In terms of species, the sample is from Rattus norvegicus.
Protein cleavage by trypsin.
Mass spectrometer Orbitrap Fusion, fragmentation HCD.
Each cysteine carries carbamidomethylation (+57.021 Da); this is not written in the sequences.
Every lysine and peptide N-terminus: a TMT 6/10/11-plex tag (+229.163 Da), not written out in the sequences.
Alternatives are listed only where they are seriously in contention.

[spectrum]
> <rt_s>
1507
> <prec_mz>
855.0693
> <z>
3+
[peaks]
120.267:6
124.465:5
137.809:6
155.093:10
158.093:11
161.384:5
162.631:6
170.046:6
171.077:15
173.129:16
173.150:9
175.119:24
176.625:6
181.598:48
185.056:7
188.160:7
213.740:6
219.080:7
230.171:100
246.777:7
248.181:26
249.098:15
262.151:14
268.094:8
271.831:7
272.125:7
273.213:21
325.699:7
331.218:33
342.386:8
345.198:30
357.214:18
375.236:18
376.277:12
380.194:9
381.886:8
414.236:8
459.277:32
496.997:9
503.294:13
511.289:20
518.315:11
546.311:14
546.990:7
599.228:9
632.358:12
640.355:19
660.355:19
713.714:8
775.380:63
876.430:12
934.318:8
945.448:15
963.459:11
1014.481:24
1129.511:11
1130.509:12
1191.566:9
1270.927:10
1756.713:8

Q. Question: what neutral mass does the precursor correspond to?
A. Neutral mass: 2562.186 Da; formula: (m/z − 1.00728) × 3.

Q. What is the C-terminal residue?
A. Residue: arginine (R).

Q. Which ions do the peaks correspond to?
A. 175.119 is y1 +R; 262.151 is y2 +S; 375.236 is y3 +L; 503.294 is y4 +Q; 640.355 is y5 +H; 1014.481 is y8 +MNE; 1129.511 is y9 +D; 331.218 is b1 +T; 459.277 is b2 +Q; 546.311 is b3 +S; 660.355 is b4 +N; 775.380 is b5 +D; 876.430 is b6 +T; 963.459 is b7 +S; 1191.566 is b9 +LD; 158.093 is y1-17; 945.448 is b7-18; 518.315 is a3; 632.358 is a4; 272.125 is internal-GVD; 230.171 is tag ion; 1130.509 is y9+i

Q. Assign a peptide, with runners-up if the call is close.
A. TQSNDTSLDSGVDMNEHQLSR
Match confidence: 99%

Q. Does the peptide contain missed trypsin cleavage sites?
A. Zero.

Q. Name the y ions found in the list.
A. y1, y2, y3, y4, y5, y8 and y9.